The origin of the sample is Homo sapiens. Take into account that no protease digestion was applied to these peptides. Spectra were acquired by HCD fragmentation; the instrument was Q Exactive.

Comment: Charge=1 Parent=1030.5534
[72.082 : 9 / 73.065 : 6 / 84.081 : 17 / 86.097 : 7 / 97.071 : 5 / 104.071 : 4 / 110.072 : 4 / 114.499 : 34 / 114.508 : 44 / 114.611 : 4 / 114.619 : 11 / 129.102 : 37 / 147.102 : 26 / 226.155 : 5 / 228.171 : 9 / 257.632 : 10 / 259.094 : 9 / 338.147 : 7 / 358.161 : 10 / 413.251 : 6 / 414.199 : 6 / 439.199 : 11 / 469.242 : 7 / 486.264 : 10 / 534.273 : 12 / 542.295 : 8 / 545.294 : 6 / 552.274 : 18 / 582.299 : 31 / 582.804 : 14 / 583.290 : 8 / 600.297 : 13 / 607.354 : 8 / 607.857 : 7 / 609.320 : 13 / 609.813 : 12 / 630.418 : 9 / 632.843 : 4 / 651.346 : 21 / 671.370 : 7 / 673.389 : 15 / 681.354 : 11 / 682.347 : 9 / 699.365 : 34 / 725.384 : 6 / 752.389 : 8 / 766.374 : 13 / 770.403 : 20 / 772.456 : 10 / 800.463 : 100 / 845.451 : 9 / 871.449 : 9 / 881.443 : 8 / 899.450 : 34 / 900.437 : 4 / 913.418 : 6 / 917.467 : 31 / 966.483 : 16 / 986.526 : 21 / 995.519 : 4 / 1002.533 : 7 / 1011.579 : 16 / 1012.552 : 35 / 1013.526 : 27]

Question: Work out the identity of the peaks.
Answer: y5 (545.294) | y7 (800.463) | b4 (486.264) | b7 (770.403) | b8 (899.450) | b4-NH3 (469.242) | b7-H2O (752.389) | b8-H2O (881.443) | p-H2O (1012.552) | p-NH3 (1013.526) | int VANE (414.199) | imm(V) (72.082) | imm(L/I) (86.097)

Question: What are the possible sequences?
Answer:
  TEVRVANEL [0.90]
  EEVGRKAEL [0.10]

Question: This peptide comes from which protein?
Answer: Solute carrier family 66 member 2 (SLC66A2, Q8N2U9), residues 96 to 104.

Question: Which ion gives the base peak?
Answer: The peak at m/z 800.463 is the ion y7, which here means the last 7 residues (VRVANEL), charge 1+.